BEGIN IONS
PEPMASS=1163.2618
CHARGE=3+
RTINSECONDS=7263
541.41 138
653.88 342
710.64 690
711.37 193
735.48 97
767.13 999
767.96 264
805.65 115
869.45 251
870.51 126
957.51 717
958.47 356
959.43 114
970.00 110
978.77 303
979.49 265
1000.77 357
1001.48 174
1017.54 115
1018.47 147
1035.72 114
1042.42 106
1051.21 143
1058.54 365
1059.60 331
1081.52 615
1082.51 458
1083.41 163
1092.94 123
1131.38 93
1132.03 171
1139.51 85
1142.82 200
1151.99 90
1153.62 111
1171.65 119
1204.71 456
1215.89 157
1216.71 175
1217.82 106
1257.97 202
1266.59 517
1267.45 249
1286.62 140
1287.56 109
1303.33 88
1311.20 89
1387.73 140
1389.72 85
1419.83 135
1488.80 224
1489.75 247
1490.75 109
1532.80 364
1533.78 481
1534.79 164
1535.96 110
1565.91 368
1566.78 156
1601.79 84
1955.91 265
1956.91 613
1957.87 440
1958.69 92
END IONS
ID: [+229.1629]-M[+15.9949]QHLNPDPQLIPEQITTDITPEC[+57.0215]LVSPR 0.90
Mods: a TMT 6/10/11-plex tag on the N-terminus, oxidation on M1 and carbamidomethylation on C23
Precursor mass error: -1.6 ppm
Stretches of unproven order: M1-N5, P6-D7, P8-Q9, P12-Q14, P21-R28
Peaks accounted for: 957.51 [y8], 1058.54 [y9], 1171.65 [y10], 1286.62 [y11], 1387.73 [y12], 1488.80 [y13], 1601.79 [y14], 1955.91 [y17], 978.77 [y17²⁺], 869.45 [b5], 1081.52 [b7], 541.41 [b7²⁺], 653.88 [b9²⁺], 1419.83 [b10], 710.64 [b10²⁺], 1532.80 [b11], 767.13 [b11²⁺], 1000.77 [b15²⁺], 1051.21 [b16²⁺], 1215.89 [b19²⁺], 1266.59 [b20²⁺], 1153.62 [y10-H2O], 870.51 [b5 M+1], 958.47 [y8 M+1], 1082.51 [b7 M+1], 1287.56 [y11 M+1], 1489.75 [y13 M+1]

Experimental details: The specimen is from Homo sapiens. Conditions of this sample: fraction: 5. Protein cleavage by trypsin. MS2 spectra: CID, acquired on Orbitrap Fusion Lumos. Fragments were measured at unit resolution, so match them within 0.5 m/z.